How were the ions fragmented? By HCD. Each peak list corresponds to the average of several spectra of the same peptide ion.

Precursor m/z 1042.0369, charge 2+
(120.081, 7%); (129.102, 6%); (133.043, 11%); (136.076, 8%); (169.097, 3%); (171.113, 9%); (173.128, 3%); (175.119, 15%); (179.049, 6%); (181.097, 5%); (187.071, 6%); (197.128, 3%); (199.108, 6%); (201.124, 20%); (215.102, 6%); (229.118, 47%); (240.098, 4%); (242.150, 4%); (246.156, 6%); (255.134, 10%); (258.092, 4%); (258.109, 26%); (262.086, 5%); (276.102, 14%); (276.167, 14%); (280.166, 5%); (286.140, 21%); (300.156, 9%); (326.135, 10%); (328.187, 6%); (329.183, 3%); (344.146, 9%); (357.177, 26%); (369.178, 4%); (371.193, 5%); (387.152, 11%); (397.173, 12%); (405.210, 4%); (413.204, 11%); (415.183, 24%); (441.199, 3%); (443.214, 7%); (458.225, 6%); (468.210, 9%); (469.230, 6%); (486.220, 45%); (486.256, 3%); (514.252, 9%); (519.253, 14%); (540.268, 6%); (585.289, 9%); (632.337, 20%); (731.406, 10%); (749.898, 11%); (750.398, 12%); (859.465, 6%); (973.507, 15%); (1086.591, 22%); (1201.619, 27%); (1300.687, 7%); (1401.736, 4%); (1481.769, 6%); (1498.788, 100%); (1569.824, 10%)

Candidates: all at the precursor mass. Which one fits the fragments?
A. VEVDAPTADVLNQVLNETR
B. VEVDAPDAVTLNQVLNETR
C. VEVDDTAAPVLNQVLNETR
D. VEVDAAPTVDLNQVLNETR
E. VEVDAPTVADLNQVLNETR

Choice D, VEVDAAPTVDLNQVLNETR. Matched b and y fragment ions: 15 for A, 14 for B, 12 for C, 20 for D and 15 for E.

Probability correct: 0.99
Annotation: 169.097 (int. AP), 171.113 (int. PT-CO), 175.119 (y1+), 181.097 (int. PT-H2O), 187.071 (int. DA), 199.108 (int. PT), 201.124 (a2+), 215.102 (int. VD), 229.118 (b2+), 258.109 (int. DAA), 276.167 (y2+), 286.140 (int. VDA), 326.135 (int. EVD-H2O), 328.187 (b3+), 344.146 (int. EVD), 357.177 (int. LNE), 405.210 (y3+), 413.204 (int. PTVD), 415.183 (int. EVDA), 443.214 (b4+), 458.225 (int. LNET), 486.256 (a5+), 514.252 (b5+), 519.253 (y4+), 585.289 (b6+), 632.337 (y5+), 731.406 (y6+), 749.898 (y13++), 750.398 (y13++ iso1), 859.465 (y7+), 973.507 (y8+), 1086.591 (y9+), 1201.619 (y10+), 1300.687 (y11+), 1401.736 (y12+), 1481.769 (y13-NH3+), 1498.788 (y13+), 1569.824 (y14+)